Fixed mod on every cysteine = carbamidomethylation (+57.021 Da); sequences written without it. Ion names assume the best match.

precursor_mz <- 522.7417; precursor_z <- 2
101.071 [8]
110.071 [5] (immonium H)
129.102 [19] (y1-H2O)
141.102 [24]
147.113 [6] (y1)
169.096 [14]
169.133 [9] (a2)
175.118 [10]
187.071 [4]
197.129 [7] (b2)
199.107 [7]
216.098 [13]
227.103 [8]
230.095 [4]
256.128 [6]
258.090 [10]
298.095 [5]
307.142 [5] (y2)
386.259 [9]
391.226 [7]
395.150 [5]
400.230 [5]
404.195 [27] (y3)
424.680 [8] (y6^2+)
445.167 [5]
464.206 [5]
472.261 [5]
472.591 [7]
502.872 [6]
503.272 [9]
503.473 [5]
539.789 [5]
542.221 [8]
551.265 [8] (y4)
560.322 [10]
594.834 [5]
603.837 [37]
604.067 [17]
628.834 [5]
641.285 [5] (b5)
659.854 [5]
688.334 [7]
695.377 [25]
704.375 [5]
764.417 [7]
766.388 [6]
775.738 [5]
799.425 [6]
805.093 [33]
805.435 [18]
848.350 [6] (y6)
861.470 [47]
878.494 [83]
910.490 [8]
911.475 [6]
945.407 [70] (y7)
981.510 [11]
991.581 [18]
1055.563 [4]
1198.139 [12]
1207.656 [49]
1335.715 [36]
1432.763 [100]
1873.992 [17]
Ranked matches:
  VPCHFPCK: 0.99
Chemical formula: C46H69N13O11S2; Precursor mass error: +0.7 ppm; Matched intensity: 19%; Measured neutral mass: 1043.469 Da

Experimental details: Experimental condition: material: cells. Enzyme: trypsin. Instrument = Orbitrap Fusion Lumos.